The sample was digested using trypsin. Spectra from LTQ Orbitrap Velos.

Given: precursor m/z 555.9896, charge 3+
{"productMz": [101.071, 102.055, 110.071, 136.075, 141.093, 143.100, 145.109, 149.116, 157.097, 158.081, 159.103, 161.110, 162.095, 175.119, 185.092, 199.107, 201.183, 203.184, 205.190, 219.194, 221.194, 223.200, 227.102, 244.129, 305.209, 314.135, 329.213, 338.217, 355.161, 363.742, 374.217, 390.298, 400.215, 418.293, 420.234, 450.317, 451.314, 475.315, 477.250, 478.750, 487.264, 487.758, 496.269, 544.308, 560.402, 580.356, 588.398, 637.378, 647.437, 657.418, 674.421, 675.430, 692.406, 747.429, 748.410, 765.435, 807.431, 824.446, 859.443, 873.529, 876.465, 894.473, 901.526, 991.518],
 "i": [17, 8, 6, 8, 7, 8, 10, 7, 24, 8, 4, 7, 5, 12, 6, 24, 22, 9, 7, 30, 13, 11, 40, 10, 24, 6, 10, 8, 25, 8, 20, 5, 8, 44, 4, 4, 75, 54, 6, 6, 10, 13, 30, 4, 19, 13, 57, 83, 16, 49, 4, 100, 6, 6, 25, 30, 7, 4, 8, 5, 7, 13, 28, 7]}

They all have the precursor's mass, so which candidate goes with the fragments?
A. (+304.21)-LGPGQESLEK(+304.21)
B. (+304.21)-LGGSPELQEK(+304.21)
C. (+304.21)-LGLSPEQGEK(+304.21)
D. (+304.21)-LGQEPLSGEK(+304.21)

C
b and y ions matched: 4 for A, 4 for B, 11 for C and 5 for D.

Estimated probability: 99%
Ion assignments: 101.071 is Imm-Q, 102.055 is Imm-E, 157.097 is internal-SP-CO, 185.092 is internal-SP, 199.107 is internal-PE-CO, 227.102 is internal-PE, 305.209 is intact tag, 314.135 is internal-SPE, 355.161 is internal-PEQ, 374.217 is y4-H2O 2+, 390.298 is a1, 418.293 is b1, 451.314 is y1, 475.315 is b2, 487.264 is y6-H2O 2+, 487.758 is y6-NH3 2+, 496.269 is y6 2+, 560.402 is a3, 580.356 is y2, 588.398 is b3, 637.378 is y3, 647.437 is a4, 657.418 is b4-H2O, 675.430 is b4, 747.429 is y4-H2O, 748.410 is y4-NH3, 765.435 is y4, 873.529 is a6, 876.465 is y5-H2O, 894.473 is y5, 901.526 is b6